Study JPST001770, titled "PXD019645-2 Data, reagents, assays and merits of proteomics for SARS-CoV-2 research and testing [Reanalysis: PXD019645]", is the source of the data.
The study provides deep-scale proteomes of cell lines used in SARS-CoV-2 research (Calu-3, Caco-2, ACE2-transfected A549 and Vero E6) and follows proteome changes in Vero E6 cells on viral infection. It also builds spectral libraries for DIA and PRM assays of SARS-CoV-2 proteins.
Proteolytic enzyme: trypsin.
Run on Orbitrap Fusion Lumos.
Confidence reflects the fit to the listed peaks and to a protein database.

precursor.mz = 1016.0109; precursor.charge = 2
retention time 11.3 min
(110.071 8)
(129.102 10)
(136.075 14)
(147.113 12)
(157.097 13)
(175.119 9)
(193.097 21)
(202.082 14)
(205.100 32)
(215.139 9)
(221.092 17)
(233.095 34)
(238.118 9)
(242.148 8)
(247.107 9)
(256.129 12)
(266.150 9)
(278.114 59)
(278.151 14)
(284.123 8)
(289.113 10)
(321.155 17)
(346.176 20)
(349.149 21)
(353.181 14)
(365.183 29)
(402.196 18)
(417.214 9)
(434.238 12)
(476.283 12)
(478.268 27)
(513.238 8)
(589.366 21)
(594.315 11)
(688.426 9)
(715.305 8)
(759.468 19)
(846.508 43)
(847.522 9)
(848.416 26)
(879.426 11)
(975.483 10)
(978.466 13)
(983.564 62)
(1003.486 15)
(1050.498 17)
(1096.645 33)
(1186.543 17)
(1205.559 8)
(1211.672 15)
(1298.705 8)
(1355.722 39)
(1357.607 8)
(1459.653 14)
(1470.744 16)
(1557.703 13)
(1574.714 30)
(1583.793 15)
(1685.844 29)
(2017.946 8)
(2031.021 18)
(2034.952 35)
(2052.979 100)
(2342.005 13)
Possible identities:
1. TMLTNDGSDIHSAVLSTIR - firm
Precursor error: -1.5 ppm
Explained intensity: 36%
Cleavages seen: 14 of 18
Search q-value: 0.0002
Residues whose order the peaks leave open: T1-M2, T4-N5, S16-I18
Annotation:
- y(1)+, 175.119
- y(4)+, 476.283
- y(5)+, 589.366
- y(6)+, 688.426
- y(7)+, 759.468
- y(8)+, 846.508
- y(9)+, 983.564
- y(10)+, 1096.645
- y(11)+, 1211.672
- y(12)+, 1298.705
- y(13)+, 1355.722
- y(14)+, 1470.744
- y(16)+, 1685.844
- b(2)+, 233.095
- b(3)+, 346.176
- b(7)-H2O+, 715.305
- a(2)+, 205.100
- precursor+, 2031.021
- imm(H), 110.071